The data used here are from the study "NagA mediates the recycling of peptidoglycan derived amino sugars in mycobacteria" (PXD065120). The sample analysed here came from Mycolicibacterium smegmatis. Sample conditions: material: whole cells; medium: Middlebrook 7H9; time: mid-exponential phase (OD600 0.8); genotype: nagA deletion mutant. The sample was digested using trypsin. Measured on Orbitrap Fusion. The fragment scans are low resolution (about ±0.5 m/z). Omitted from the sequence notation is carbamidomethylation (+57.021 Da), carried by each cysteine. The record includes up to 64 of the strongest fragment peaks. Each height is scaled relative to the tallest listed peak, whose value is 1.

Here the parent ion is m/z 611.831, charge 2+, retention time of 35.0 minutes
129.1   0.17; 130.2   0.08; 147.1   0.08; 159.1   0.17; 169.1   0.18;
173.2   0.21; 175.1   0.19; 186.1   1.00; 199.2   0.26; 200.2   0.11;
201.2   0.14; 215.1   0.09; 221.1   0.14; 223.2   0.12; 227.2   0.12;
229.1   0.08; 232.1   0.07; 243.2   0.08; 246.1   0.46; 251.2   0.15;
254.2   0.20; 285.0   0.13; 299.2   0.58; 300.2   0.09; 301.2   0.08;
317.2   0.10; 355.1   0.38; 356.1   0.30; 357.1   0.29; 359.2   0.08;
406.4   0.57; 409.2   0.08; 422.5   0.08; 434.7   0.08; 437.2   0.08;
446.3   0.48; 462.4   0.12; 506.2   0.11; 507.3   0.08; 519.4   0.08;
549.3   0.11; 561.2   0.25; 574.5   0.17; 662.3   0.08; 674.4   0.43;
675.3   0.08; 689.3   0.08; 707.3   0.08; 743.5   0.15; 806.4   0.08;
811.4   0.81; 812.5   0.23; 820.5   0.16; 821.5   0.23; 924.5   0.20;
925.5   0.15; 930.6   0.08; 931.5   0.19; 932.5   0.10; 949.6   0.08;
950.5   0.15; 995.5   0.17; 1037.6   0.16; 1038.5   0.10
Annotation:
186.1  b2
811.4  y7
299.2  b3
406.4  y7++
446.3  y4
246.1  y2
674.4  y6
561.2  y5
812.5  y7 isotope
924.5  y8
175.1  y1
169.1  b2-NH3
820.5  a8
1037.6  y9
549.3  b5
1038.5  y9 isotope
949.6  a9
675.3  y6 isotope
519.4  y9++
229.1  y2-NH3
662.3  b6
What it could be:
1. GQLIHIDAEAR (prob. 99%)
Chemical formula: C52H87N17O17; Calculated mass: 1221.6466 Da; Explained intensity: 52%; Bond coverage: 8 of 10; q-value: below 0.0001; Source protein: acetolactate synthase (MSMEG_4460, A0R0P5); Position in protein: 294-304; Protein's organism: Mycolicibacterium smegmatis; Neutral mass: 1221.647 Da